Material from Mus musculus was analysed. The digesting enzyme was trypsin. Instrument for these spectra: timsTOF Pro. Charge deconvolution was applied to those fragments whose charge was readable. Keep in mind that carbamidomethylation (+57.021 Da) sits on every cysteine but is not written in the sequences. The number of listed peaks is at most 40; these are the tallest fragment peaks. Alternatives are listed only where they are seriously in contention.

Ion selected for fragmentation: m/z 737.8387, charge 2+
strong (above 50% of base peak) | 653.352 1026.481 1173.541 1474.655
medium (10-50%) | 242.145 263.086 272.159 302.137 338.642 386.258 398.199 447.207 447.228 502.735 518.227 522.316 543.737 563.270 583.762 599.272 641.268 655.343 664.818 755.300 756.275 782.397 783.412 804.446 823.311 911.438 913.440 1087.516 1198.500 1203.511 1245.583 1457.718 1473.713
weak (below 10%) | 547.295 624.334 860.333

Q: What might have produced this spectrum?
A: ETAFDEEMHLPR
ID confidence: 99%

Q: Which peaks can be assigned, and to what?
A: 653.352 (y5); 1026.481 (y8); 1173.541 (y9); 522.316 (y4); 782.397 (y6); 911.438 (y7); 1203.511 (b10); 302.137 (b3)